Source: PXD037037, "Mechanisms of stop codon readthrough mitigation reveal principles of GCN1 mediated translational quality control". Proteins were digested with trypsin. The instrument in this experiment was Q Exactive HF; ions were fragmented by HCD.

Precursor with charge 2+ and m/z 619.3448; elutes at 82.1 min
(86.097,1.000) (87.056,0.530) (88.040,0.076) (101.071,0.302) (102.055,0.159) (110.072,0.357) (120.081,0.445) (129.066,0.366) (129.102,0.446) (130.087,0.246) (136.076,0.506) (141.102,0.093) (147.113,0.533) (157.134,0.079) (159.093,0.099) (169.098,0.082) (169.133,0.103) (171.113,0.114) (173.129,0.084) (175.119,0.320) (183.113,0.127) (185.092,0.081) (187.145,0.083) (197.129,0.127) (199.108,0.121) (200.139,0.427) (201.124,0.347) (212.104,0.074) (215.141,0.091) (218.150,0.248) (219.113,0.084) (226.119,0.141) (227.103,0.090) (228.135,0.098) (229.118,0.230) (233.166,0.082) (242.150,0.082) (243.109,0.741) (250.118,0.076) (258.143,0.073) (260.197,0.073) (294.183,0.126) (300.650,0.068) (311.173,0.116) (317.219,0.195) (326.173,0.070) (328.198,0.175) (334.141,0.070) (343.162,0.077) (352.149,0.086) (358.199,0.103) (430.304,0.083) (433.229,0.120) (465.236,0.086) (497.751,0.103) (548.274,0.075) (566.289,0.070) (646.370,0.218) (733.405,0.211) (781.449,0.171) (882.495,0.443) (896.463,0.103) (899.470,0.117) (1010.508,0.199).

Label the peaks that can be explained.
| m/z | ion |
|---|---|
| 147.113 | y1 +K |
| 218.150 | y2 +A |
| 317.219 | y3 +V |
| 430.304 | y4 +L |
| 781.449 | y7 +STY |
| 882.495 | y8 +T |
| 129.066 | b2 +GA |
| 243.109 | b3 +N |
| 129.102 | y1-H2O |
| 130.087 | y1-NH3 |
| 200.139 | y2-H2O |
| 201.124 | y2-NH3 |
| 101.071 | a2 |
| 171.113 | internal VA |
| 187.145 | internal IT-CO |
| 197.129 | internal IT-H2O |
| 215.141 | internal IT |
| 228.135 | internal NI |
| 334.141 | internal STY-H2O |
| 352.149 | internal STY |
| 465.236 | internal STYL |
| 86.097 | L/I immonium |
| 87.056 | N immonium |
| 136.076 | Y immonium |

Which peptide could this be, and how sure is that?
GANITSTYLVAK
Match confidence: secure

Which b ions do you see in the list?
b2 and b3.

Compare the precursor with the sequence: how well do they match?
Calculated m/z 619.3430 implies an error of +2.9 ppm.

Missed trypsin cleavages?
Zero missed sites.